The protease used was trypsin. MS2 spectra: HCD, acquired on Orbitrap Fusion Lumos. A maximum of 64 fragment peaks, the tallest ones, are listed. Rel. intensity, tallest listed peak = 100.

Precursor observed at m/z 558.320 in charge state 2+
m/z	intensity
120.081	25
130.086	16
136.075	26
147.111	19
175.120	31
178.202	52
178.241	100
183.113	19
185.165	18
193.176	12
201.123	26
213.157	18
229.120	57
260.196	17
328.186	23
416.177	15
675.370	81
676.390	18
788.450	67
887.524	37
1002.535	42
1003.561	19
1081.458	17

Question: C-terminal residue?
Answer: Lysine (K)

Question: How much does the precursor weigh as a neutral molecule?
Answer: M = (m/z − 1.00728) × 2 = 1114.625 Da.

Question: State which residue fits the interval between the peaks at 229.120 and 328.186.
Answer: Observed 99.066, residue mass 99.068, matched to valine (V).

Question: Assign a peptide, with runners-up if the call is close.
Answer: LDVLSNDVLK (99%)

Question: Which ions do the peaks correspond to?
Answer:
m/z 130.086: y1-NH3
m/z 147.111: y1
m/z 185.165: internal-VL-CO
m/z 201.123: a2
m/z 213.157: internal-VL
m/z 229.120: b2
m/z 260.196: y2
m/z 328.186: b3
m/z 416.177: internal-SNDV
m/z 675.370: y6
m/z 788.450: y7
m/z 887.524: y8
m/z 1002.535: y9

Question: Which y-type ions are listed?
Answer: y1, y2, y6, y7, y8 and y9.

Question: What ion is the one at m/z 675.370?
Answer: The peak at m/z 675.370 is the ion y6, which here means the last 6 residues (SNDVLK), charge 1+.

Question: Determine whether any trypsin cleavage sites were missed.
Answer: Count: 0.

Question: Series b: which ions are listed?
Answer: b2 and b3.